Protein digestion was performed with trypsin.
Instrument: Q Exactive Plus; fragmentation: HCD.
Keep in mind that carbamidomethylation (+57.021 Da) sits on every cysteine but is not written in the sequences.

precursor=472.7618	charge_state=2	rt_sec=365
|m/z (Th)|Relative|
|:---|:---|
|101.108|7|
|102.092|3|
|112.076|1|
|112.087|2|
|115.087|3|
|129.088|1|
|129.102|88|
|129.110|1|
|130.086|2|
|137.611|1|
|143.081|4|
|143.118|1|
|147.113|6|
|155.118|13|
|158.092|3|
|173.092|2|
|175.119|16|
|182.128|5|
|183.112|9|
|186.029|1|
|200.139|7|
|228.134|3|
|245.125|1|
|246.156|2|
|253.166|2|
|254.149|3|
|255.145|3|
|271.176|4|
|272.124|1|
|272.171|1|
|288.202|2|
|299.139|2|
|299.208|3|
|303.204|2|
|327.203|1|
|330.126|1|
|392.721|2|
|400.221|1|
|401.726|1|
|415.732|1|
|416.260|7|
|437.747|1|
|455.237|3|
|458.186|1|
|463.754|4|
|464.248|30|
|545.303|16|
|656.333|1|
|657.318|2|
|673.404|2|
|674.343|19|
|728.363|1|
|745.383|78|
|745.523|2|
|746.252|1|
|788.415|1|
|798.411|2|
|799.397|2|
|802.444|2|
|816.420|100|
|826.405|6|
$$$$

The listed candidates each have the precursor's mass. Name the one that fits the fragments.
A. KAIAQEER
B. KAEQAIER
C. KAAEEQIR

Candidate C. Number of matched b and y ions: 4 for A, 4 for B and 11 for C.

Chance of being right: 99%
Annotation:
- a1, 101.108
- imm(R-NH3), 112.087
- int. AA-CO, 115.087
- int. AA, 143.081
- y1-NH3, 158.092
- y1, 175.119
- b2-H2O, 182.128
- b2-NH3, 183.112
- b2, 200.139
- b3-H2O, 253.166
- b3-NH3, 254.149
- b3, 271.176
- int. AAE, 272.124
- y2, 288.202
- int. AEE, 330.126
- b4, 400.221
- y3, 416.260
- int. AEEQ, 458.186
- prec-H2O²⁺, 463.754
- prec-NH3²⁺, 464.248
- y4, 545.303
- y5-H2O, 656.333
- b6, 657.318
- y5, 674.343
- y6-NH3, 728.363
- y6, 745.383
- y7-H2O, 798.411
- y7-NH3, 799.397
- y7, 816.420